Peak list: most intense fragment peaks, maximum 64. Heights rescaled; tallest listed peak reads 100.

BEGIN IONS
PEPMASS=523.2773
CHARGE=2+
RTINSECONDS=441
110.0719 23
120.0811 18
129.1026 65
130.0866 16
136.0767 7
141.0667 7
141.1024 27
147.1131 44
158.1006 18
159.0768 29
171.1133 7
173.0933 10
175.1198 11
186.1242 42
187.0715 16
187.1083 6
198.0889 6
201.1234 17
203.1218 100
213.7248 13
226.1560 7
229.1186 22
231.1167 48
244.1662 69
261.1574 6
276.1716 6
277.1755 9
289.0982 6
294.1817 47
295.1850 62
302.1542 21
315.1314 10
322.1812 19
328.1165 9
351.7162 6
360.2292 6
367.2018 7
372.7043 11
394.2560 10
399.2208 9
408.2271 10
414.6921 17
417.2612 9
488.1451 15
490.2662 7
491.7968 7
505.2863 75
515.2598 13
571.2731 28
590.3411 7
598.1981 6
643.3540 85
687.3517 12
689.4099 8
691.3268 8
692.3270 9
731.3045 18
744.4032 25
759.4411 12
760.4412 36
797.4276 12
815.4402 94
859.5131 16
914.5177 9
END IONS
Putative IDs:
1. MVATPENRK - 99%
Modified residues: none; Chemical formula: C43H76N14O14S; Mass error: +1.4 ppm; Explained intensity: 41%; Backbone bonds with an ion: 6 of 8; From protein: chitinase (chia.1, Q7ZVF1); Organism: Danio rerio; Cleavage: one end was not made by the enzyme; Residues whose order the peaks leave open: P5-E6, N7-R8
Matched peaks:
129.1026 → y1-H2O
130.0866 → y1-NH3
147.1131 → y1
203.1218 → a2
231.1167 → b2
302.1542 → b3
322.1812 → y5++
372.7043 → y6++
399.2208 → y7-H2O++
408.2271 → y7++
417.2612 → y3
643.3540 → y5
744.4032 → y6
797.4276 → y7-H2O
815.4402 → y7
914.5177 → y8

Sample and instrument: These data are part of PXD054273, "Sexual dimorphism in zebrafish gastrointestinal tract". Organism of origin: Danio rerio. Protease: trypsin. Spectra were acquired by HCD fragmentation; the instrument was Q Exactive HF.